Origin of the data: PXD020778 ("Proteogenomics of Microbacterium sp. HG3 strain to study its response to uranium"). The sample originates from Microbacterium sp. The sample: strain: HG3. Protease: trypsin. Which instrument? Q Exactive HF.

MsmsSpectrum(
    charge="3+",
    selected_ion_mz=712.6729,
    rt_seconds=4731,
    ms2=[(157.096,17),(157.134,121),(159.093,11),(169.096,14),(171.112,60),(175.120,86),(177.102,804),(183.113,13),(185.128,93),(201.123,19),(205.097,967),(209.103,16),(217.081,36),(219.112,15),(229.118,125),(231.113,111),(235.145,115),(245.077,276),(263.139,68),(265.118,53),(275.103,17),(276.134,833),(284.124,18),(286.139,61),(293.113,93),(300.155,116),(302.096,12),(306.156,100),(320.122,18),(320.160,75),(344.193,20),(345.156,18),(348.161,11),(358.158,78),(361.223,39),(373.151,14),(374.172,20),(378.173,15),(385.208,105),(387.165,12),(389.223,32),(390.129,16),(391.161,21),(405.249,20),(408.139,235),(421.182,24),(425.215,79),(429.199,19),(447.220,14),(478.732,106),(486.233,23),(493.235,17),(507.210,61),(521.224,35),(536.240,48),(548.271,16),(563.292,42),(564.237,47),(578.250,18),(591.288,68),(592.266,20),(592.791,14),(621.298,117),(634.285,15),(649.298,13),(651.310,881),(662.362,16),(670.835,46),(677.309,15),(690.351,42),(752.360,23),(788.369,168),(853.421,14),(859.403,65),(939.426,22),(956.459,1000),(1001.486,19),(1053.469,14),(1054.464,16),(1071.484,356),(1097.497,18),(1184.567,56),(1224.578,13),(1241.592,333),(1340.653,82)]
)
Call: GFALDEYVGIDPAHPESYR - 99%
Calculated mass: 2134.9960 Da | Source protein: Glucosamine-6-phosphate deaminase (nagB, A0ACD4B915) | Measured neutral mass: 2134.997 Da
Explained peaks: VG internal 157.096, AL-CO internal 157.134, PA internal 169.096, GI internal 171.112, y1 175.120, a2 177.102, AL internal 185.128, LD-CO internal 201.123, b2 205.097, AH internal 209.103, ES internal 217.081, FA internal 219.112, LD internal 229.118, YV-CO internal 235.145, DE internal 245.077, YV internal 263.139, EY-CO internal 265.118, EY-H2O internal 275.103, b3 276.134, DPA internal 284.124, GID internal 286.139, EY internal 293.113, ALD internal 300.155, PAH internal 306.156, YVG internal 320.160, LDE internal 358.158, a4 361.223, VGID internal 385.208, b4 389.223, DEY-H2O internal 390.129, DEY internal 408.139, DPAH internal 421.182, y3 425.215, ALDE internal 429.199, y8++ 478.732, b5-H2O 486.233, DEYV internal 507.210, LDEY internal 521.224, y9++ 536.240, y10++ 592.791, y11++ 621.298, y5-NH3 634.285, y5 651.310, y12++ 670.835, y13++ 752.360, y6 788.369, y7 859.403, y8-NH3 939.426, y8 956.459, y9-H2O 1053.469, y9-NH3 1054.464, y9 1071.484, y10 1184.567, y11-NH3 1224.578, y11 1241.592, y12 1340.653